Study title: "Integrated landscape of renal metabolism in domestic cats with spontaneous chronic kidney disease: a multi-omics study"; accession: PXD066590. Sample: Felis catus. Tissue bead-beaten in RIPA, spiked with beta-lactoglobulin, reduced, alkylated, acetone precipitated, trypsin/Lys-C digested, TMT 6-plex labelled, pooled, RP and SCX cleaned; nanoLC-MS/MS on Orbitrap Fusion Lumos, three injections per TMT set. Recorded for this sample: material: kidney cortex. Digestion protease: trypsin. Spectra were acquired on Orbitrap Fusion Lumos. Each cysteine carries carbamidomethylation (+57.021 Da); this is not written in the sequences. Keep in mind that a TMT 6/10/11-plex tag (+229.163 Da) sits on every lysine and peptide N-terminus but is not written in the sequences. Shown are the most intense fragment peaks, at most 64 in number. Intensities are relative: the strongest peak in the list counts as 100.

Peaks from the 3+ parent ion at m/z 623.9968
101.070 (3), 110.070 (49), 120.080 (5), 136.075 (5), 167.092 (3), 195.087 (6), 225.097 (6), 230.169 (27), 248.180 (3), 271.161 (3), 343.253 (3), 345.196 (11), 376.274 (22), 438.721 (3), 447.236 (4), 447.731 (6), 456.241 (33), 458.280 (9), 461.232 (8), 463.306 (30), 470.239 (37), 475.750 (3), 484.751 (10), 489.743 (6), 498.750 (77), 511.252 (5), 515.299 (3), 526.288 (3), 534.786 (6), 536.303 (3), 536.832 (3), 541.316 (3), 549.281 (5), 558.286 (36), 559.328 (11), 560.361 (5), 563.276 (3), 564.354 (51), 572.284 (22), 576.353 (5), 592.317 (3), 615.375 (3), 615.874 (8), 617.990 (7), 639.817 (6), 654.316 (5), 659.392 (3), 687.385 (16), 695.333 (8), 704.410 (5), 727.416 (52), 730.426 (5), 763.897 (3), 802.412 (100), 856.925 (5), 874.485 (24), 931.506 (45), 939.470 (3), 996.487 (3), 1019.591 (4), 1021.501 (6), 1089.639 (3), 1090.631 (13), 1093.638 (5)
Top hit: DLTQDHGFYTSK
Match confidence: firm, 99%
Modifications: only the fixed ones
Molecular formula: C78[13C]8H130N18[15N]2O26
Share of listed intensity explained: 75%
Species: Felis catus
Observed mass: 1868.969 Da
Peak labels: 101.070 = imm(Q), 110.070 = imm(H), 120.080 = imm(F), 136.075 = imm(Y), 167.092 = internal HG-CO, 195.087 = internal HG, 230.169 = whole tag, 345.196 = b1, 376.274 = y1, 458.280 = b2, 461.232 = b6-H2O 2+, 463.306 = y2, 470.239 = b6 2+, 489.743 = b7-H2O 2+, 498.750 = b7 2+, 534.786 = y7 2+, 541.316 = b3-H2O, 559.328 = b3, 563.276 = b8-H2O 2+, 564.354 = y3, 572.284 = b8 2+, 617.990 = precursor-H2O 3+, 659.392 = a4, 687.385 = b4, 695.333 = b10-H2O 2+, 727.416 = y4, 802.412 = b5, 874.485 = y5, 931.506 = y6, 939.470 = b6, 996.487 = b7